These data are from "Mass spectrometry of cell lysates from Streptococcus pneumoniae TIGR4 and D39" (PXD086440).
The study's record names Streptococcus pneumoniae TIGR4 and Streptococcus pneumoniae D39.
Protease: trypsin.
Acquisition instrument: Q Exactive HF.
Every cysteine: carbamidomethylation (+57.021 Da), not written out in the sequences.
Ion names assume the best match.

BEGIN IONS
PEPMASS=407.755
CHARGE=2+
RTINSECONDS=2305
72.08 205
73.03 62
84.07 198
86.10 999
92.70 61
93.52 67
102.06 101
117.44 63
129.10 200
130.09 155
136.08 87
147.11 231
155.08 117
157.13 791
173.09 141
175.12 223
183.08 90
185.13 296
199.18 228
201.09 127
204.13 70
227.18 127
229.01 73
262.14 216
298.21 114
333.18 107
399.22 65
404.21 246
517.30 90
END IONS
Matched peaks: 147.11 is y1, 262.14 is y2, 333.18 is y3, 404.21 is y4, 517.30 is y5, 185.13 is b2, 298.21 is b3, 129.10 is y1-H2O, 130.09 is y1-NH3, 157.13 is a2, 86.10 is immonium L/I
Peptide candidates:
* AIIIAADK	99%
Molecular formula: C37H67N9O11; Cleavages seen: 6 of 7; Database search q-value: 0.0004; Source protein: PTS system, fructose specific IIABC components (SPD_0773, A0A0H2ZN94); Residues: 223-230; Neutral mass: 813.495 Da; Residues whose order the peaks leave open: A1-I2